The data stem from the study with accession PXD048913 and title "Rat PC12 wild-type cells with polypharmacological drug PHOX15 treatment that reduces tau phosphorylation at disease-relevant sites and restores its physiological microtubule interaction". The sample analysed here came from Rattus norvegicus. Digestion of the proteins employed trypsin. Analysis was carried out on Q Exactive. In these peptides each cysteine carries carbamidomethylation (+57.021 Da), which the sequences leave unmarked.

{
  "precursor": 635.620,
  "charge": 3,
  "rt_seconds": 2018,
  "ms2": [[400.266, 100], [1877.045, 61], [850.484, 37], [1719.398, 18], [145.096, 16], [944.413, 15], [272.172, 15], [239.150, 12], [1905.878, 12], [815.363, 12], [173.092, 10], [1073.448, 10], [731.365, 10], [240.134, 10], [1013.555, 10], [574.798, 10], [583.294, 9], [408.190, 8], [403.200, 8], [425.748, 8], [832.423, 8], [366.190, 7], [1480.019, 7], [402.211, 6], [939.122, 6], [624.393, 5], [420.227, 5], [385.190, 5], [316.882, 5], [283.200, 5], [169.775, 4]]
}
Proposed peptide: TAQRDNEEETTDDPRK
Estimated confidence: good
Runners-up: none found
Formula: C74H121N25O34; Calculated mass: 1903.8508 Da; Bond coverage: 6 of 15; Source protein: Cell division cycle 5-like protein (Cdc5l, O08837)
Matched peaks: y3 = 400.27 | y6 = 731.37 | y6^2 = 366.19 | y7 = 832.42 | b2 = 173.09 | b7 = 815.36 | b7^2 = 408.19 | b8 = 944.41 | b9 = 1073.45 | a2 = 145.10